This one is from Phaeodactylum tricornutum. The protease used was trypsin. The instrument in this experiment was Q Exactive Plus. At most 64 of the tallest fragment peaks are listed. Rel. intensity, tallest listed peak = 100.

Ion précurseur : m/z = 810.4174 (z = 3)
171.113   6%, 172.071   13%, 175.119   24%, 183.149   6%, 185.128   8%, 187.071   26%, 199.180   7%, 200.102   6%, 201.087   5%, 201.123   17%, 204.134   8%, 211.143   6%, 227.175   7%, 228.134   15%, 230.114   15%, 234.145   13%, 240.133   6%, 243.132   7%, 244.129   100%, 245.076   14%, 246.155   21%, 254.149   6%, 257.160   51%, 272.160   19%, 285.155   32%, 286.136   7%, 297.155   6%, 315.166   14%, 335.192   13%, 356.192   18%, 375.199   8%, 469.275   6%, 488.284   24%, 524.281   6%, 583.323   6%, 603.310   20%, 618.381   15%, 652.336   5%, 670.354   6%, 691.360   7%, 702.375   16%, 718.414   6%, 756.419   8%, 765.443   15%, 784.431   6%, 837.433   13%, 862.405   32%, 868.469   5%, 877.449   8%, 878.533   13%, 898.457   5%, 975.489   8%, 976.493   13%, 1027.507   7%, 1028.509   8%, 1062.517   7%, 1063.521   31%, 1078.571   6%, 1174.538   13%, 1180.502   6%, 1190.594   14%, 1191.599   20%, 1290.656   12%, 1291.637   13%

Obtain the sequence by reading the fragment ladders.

The precursor ion at m/z 810.4174 carries charge 3+, so its neutral mass is 2428.230 Da.

The y series is read from the C-terminus and starts from water plus a proton (19.018):
y1 175.119: +156.101 = R
y2 246.155: +71.036 = A
y3 375.199: +129.044 = E
y4 488.284: +113.085 = L/I
y5 603.310: +115.026 = D
y6 702.375: +99.065 = V
y7 862.405: +160.030 = C(+57.02)
y8 975.489: +113.084 = L/I
y9 1062.517: +87.028 = S
y10 1190.594: +128.077 = Q
Subtract the last y ion from the whole peptide (MH+): 1238.64 = a stretch of undetermined residues

The b ions, taken from the N-terminus, build up from a proton (1.007):
b1 172.071: +171.064 = N with the terminal +57.02
b2 285.155: +113.084 = L/I
b3 356.192: +71.037 = A
b4 469.275: +113.083 = L/I
b5 583.323: +114.048 = N
b6 670.354: +87.031 = S
b8 898.457: +228.103 = maybe D + L/I, or E + V, or M + P, or N + N; order not shown
b9 1027.507: +129.050 = E

Given the precursor mass, the b ion at 1027.507 and the y ion at 1190.594 break bonds that are 212.14 apart: maybe L/I + V; order not shown

From these steps alone: [+57.0215]-NLALNS[228.103 Da]E[212.14 Da]QSLC[+57.0215]VDLEAR. Leu and Ile weigh the same, so both are written L.

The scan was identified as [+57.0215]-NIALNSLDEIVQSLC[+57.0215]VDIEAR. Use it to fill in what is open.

Gap 228.103 -> LD (228.111)
Gap 212.14 -> IV (212.152)
The peptide's calculated mass is 2428.227 Da.

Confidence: probable
Assignments:
175.119 y1
246.155 y2
375.199 y3
488.284 y4
603.310 y5
702.375 y6
862.405 y7
975.489 y8
1062.517 y9
1190.594 y10
172.071 b1
285.155 b2
356.192 b3
469.275 b4
583.323 b5
670.354 b6
898.457 b8
1027.507 b9
1028.509 y18-18(2+)
652.336 b6-18
257.160 a2
297.155 int LNS-18
315.166 int LNS